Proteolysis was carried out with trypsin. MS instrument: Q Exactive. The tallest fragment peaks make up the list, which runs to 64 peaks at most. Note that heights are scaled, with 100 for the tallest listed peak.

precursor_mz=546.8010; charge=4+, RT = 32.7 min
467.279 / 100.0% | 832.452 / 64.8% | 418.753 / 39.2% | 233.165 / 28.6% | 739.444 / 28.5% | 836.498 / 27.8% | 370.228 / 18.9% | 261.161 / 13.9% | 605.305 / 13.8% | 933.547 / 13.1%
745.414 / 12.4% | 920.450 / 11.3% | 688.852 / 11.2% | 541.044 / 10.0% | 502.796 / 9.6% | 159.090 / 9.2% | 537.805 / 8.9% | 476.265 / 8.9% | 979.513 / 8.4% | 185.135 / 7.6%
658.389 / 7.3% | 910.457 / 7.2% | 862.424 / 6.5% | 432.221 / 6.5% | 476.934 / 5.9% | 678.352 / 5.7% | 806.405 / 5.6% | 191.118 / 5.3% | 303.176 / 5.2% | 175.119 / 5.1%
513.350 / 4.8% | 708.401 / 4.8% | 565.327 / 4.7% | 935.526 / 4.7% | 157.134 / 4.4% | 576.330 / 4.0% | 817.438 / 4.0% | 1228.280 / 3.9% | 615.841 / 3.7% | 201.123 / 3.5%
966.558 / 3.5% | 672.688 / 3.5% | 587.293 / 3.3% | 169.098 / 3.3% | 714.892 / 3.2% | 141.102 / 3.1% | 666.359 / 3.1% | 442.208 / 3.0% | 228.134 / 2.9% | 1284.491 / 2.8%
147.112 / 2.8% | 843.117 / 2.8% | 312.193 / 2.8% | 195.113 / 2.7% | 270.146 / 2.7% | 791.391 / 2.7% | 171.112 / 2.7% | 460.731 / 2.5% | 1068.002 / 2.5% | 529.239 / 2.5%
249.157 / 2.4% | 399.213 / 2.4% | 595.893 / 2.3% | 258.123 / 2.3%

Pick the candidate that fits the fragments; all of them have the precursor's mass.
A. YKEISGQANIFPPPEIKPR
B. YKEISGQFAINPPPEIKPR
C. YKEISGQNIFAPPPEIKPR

Candidate C.

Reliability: almost certain, 99%
Annotated peaks: 175.119 y1 +R, 513.350 y4 +IKP, 739.444 y6 +PE, 370.228 y6^2, 836.498 y7 +P, 418.753 y7^2, 933.547 y8 +P, 467.279 y8^2, 502.796 y9^2 +A, 576.330 y10^2 +F, 678.352 b6, 806.405 b7 +Q, 920.450 b8 +N, 460.731 b8^2, 745.414 y13-17^2, 817.438 y15-17^2, 141.102 internal AP-28, 169.098 internal AP, 195.113 internal PP, 201.123 internal IS, 228.134 internal NI, 233.165 internal IF-28, 261.161 internal IF